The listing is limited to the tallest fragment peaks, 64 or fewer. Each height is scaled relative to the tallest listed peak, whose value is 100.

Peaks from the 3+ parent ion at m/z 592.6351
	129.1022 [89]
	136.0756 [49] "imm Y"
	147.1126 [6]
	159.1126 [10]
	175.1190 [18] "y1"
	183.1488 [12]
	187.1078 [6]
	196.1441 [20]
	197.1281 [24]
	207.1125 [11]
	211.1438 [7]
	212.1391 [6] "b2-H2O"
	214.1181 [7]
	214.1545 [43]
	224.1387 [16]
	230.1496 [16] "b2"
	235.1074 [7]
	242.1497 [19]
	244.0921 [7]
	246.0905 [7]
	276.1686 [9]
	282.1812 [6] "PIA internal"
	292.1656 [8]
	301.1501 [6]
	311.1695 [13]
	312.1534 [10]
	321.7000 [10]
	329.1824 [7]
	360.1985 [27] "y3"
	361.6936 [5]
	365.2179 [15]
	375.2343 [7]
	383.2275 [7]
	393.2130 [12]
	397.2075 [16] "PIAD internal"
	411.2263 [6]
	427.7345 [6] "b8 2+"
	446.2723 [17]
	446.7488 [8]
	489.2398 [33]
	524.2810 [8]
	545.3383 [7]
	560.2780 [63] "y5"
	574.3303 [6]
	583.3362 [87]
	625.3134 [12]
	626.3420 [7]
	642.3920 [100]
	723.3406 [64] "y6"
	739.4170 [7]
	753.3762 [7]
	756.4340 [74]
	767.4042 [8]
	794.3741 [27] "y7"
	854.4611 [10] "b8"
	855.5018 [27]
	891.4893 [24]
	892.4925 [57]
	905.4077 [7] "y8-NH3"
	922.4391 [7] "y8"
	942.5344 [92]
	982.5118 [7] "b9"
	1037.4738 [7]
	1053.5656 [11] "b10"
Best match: TKPIADLDQAYGE[Methyl]GQR [likely, 65%]; or none of these [unlikely, 35%]
Measured neutral mass: 1774.883 Da

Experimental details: The analysed material came from Maribacter sp. MAR_2009_72. Sample conditions: strain: MAR_2009_72 (DSM 29384); material: cells; medium: HaHa_100V with 0.3 g/L casamino acids; treatment: galactose; dose: 2 g/L; time: harvest at OD600 0.25. enzyme=trypsin. Instrument and fragmentation method: Q Exactive HF, HCD.